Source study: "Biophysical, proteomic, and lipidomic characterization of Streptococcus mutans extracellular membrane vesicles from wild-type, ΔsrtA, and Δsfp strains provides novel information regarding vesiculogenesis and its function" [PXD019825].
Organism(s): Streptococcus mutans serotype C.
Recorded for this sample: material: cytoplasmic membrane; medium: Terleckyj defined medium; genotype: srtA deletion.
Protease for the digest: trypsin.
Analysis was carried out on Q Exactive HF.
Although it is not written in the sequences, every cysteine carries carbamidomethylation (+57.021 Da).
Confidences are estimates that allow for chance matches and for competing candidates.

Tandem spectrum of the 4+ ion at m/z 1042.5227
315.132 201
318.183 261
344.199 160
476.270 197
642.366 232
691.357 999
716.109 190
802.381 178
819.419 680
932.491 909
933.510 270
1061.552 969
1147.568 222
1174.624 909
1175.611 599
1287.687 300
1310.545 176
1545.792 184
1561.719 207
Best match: VFAAGPVFSEAAGEIDLFTTVGEQGQEEILEIQSQSLEK
P(correct): 90%
Molecular formula: C185H288N44O65 | Calculated monoisotopic mass: 4166.0583 Da | Error: +0.8 ppm | Matched intensity: 73% | Bond coverage: 10 of 38 | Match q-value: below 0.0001 | Residues whose order the peaks leave open: V1-A3, A4-V7, F8-A12, G13-Q26, E27-I29, S34-Q35, S36-K39
Ions assigned:
m/z 691.357: y(6)
m/z 1061.552: y(9)
m/z 932.491: y(8)
m/z 1174.624: y(10)
m/z 819.419: y(7)
m/z 318.183: b(3)
m/z 642.366: b(7)
m/z 1147.568: b(12)
m/z 476.270: y(4)
m/z 1545.792: y(13)
m/z 802.381: y(7)-NH3